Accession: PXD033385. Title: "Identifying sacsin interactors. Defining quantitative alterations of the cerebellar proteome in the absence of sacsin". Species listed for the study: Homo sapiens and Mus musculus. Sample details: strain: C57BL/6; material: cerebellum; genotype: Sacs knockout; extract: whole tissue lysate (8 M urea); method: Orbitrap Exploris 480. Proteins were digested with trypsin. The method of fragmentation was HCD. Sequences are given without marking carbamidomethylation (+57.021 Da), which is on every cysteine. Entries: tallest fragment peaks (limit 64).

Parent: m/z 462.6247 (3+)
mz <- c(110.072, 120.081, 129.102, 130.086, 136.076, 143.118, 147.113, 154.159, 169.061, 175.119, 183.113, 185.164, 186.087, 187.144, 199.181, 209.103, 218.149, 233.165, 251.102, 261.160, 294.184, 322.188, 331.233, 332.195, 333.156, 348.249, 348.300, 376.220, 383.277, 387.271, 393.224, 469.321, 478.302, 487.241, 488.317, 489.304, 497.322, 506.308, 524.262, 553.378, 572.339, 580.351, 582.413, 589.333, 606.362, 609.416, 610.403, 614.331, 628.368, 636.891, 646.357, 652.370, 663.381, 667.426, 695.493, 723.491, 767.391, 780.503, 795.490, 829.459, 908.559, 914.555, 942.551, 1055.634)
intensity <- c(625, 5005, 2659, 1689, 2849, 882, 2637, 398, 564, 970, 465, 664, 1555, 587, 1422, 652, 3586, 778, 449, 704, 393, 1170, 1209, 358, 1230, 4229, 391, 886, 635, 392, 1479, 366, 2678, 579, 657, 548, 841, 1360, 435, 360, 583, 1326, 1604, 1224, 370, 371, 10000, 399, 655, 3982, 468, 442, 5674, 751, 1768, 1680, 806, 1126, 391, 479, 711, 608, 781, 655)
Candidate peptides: {"LLRLGGIGQFLAK": "very high"}
Modifications: none; Precursor error: -2.3 ppm; Bonds covered: 11 of 12; Precursor neutral mass: 1384.852 Da
Peaks accounted for: 120.081 is imm F; 129.102 is y1-H2O; 130.086 is y1-NH3; 147.113 is y1; 186.087 is internal GQ; 199.181 is a2; 218.149 is y2; 233.165 is internal FL-CO; 261.160 is internal FL; 331.233 is y3; 332.195 is y6++; 333.156 is internal GQF; 383.277 is b3; 478.302 is y4; 553.378 is b5; 580.351 is y11++; 589.333 is y5-NH3; 606.362 is y5; 610.403 is b6; 636.891 is y12++; 646.357 is y6-NH3; 663.381 is y6; 695.493 is a7; 723.491 is b7; 780.503 is b8; 908.559 is b9; 1055.634 is b10